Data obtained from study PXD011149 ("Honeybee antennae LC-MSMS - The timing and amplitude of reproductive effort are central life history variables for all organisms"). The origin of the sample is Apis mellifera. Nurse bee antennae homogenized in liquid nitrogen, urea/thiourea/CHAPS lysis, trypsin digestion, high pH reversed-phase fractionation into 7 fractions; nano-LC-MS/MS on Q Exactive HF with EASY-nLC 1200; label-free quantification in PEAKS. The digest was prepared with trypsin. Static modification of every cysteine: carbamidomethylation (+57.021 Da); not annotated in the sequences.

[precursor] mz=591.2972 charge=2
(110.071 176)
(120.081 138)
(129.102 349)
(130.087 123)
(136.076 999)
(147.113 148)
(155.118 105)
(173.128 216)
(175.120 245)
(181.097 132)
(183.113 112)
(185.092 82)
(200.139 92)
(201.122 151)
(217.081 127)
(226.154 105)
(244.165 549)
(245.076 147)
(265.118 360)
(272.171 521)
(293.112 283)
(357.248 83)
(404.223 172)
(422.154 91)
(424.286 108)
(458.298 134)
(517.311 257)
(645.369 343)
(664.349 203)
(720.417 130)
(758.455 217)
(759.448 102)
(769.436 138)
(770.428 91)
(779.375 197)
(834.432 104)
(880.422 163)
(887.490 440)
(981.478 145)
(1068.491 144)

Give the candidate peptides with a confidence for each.
LSTTDFCIPK
ID confidence: confident, 99%
Other possibilities: none found

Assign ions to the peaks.
244.165	y2
129.102	y1-H2O
173.128	a2
664.349	y5
779.375	y6
880.422	y7
201.122	b2
147.113	y1
981.478	y8
120.081	immonium F
130.087	y1-NH3
183.113	b2-H2O
226.154	y2-H2O
357.248	y3

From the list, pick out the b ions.
b2.

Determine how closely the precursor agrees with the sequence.
The m/z should be 591.2972 in theory, so the error is 0.0 ppm.